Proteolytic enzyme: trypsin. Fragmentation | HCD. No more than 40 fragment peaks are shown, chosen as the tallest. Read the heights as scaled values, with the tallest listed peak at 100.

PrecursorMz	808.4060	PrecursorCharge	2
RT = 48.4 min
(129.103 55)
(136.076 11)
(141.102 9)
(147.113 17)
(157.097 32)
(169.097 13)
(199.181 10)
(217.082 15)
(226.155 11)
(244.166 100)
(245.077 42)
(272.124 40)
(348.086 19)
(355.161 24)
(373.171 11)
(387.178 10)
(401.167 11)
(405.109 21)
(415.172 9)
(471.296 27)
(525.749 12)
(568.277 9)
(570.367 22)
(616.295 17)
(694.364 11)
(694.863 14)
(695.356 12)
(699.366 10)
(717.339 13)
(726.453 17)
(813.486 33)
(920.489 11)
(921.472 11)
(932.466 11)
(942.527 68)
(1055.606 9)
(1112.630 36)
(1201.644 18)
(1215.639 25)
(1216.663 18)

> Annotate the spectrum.
y1 +K 147.113
y2 +P 244.166
y5 +GGI 471.296
y6 +V 570.367
y8 +GV 726.453
y9 +S 813.486
y10 +E 942.527
y11 +I 1055.606
y12 +G 1112.630
y13 +C 1215.639
b2 +GV 157.097
b3 +D 272.124
b4 +E 401.167
y2-H2O 226.155
a2 129.103
a4 373.171
int ES 217.082
int DE 245.077
int DEC 348.086
int DECG 405.109

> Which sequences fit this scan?
GVDECGIESGVVGGIPK (0.99)